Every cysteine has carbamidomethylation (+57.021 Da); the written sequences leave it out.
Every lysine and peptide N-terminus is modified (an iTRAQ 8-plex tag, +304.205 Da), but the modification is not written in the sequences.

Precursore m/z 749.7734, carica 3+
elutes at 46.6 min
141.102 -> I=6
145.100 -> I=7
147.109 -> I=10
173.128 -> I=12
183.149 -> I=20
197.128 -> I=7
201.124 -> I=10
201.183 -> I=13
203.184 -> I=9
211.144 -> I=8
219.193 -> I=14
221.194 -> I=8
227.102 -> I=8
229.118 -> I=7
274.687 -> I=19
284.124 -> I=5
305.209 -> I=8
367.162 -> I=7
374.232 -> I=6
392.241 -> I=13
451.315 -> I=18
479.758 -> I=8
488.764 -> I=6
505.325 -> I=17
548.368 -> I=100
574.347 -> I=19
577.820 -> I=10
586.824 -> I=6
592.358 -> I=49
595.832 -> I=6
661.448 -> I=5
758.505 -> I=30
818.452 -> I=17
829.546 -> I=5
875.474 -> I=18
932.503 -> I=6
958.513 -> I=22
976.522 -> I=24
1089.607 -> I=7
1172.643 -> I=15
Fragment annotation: 451.315 is y1, 548.368 is y2, 274.687 is y2^2, 661.448 is y3, 758.505 is y4, 829.546 is y5, 392.241 is b1, 505.325 is b2, 592.358 is b3, 818.452 is b5, 875.474 is b6, 976.522 is b7, 1089.607 is b8, 574.347 is b3-H2O, 958.513 is b7-H2O, 1172.643 is b9-H2O, 173.128 is int. LS-CO, 183.149 is int. PL-CO, 201.124 is int. LS, 211.144 is int. PL, 227.102 is int. PE, 229.118 is int. VE, 284.124 is int. PEG, 305.209 is tag ion
Ranking:
1) SLSPEGTLTVEAPLPK [0.99]
Modifications: only the fixed ones
Chemical formula: C87[13C]14H171N23[15N]2O31
Bond coverage: 12 of 15
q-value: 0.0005
Cleavage: one end was not made by the enzyme
Stretches of unproven order: P4-E5, T9-E11

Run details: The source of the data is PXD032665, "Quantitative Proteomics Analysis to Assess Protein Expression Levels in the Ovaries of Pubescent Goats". Sample origin: Capra hircus. Sample details: strain: Anhui white goat; material: ovary; itraq mix: prepubertal and pubertal ovaries. For digestion, trypsin was used. Measured on Q Exactive HF.